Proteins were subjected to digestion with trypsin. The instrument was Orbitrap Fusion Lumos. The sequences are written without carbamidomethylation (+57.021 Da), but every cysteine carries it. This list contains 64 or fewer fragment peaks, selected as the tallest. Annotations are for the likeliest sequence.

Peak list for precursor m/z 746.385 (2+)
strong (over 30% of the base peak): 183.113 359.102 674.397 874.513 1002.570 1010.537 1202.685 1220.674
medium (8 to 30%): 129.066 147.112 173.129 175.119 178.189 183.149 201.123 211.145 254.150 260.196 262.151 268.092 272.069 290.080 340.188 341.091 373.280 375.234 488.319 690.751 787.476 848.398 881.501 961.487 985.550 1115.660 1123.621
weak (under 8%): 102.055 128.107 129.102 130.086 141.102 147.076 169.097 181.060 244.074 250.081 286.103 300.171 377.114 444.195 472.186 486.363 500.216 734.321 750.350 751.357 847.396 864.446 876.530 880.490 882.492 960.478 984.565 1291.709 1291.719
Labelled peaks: {"175.12": "y1+", "262.15": "y2+", "375.23": "y3+", "488.32": "y4+", "674.40": "y5+", "787.48": "y6+", "874.51": "y7+", "1002.57": "y8+", "1115.66": "y9+", "1202.69": "y10+", "290.08": "b2+", "377.11": "b3+", "984.57": "y8-H2O+", "985.55": "y8-NH3+", "272.07": "b2-H2O+", "359.10": "b3-H2O+", "472.19": "b4-H2O+", "102.06": "a1+", "173.13": "internal SL-CO", "183.11": "internal SL-H2O", "201.12": "internal SL", "300.17": "internal LW"}
Peptide call: ECSLQSLWLLSR, very strong, 99%
PTMs: only the fixed ones; Chemical formula: C65H106N18O20S; Monoisotopic mass: 1490.7551 Da; Explained intensity: 50%; Cleavages seen: 10 of 11; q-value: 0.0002; Order not fixed by the main ion series: E1-C2